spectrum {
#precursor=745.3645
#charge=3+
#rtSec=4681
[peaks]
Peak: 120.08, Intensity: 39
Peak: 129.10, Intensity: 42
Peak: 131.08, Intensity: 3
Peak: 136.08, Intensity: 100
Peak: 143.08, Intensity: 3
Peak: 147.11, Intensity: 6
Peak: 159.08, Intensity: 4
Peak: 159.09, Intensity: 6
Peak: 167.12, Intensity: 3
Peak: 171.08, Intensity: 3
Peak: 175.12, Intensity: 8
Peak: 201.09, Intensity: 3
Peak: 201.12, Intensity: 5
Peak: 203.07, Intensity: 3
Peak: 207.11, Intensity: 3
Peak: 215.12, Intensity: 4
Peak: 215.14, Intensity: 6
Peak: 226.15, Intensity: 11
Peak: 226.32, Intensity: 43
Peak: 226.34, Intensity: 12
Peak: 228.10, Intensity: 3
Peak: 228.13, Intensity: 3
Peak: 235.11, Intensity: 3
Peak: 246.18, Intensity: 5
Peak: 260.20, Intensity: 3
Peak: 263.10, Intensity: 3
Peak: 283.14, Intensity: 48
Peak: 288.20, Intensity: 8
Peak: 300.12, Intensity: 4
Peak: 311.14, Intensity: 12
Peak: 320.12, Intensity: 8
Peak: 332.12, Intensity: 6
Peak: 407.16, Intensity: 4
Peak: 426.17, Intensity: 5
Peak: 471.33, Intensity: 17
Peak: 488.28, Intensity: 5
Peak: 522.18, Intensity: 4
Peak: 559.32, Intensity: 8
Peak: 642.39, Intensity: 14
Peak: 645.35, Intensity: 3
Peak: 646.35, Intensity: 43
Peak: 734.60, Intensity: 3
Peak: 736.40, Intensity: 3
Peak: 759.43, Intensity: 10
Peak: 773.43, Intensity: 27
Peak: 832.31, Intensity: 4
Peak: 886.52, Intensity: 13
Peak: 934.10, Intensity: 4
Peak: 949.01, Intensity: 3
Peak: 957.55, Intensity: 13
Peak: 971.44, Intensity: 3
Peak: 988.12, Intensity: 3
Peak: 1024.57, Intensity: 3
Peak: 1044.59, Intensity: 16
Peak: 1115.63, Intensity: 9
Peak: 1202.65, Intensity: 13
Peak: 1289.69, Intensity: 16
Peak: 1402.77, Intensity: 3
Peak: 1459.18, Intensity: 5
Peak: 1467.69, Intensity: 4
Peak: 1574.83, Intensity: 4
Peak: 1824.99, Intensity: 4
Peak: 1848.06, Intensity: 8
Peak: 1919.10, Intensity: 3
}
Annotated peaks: 147.11 (y1 +K); 246.18 (y2 +V); 471.33 (y4 +PK); 642.39 (y6 +GN); 773.43 (y7 +M); 886.52 (y8 +I); 957.55 (y9 +A); 1044.59 (y10 +S); 1115.63 (y11 +A); 1202.65 (y12 +S); 1289.69 (y13 +S); 645.35 (y13++); 1402.77 (y14 +L); 1574.83 (y16 +GD); 311.14 (b2 +YF); 426.17 (b3 +D); 832.31 (b7); 129.10 (y1-H2O); 283.14 (a2); 131.08 (int SA-CO); 159.08 (int SA); 201.12 (int LS); 203.07 (int DS); 207.11 (int SF-CO); 226.15 (int PK); 235.11 (int SF); 263.10 (int FD); 320.12 (int FGD); 407.16 (int DSFG); 120.08 (F immonium); 136.08 (Y immonium)
Putative peptide: YFDSFGDLSSASAIMGNPKVK
Certainty: 0.99
Mods: none; Chemical formula: C100H152N24O32S; Theoretical neutral mass: 2233.0725 Da; Intensity explained: 66%; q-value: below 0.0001

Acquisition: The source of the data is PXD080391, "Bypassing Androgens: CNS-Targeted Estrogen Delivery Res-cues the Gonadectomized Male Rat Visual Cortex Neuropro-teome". Source species: Rattus norvegicus. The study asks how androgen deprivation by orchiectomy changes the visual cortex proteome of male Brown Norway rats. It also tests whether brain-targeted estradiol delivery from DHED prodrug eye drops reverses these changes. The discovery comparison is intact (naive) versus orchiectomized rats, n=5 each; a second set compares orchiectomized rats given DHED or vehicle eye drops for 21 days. Recorded for this sample: strain: Brown Norway; material: visual cortex. Enzymatic digestion was performed using trypsin. MS instrument: Orbitrap Exploris 480.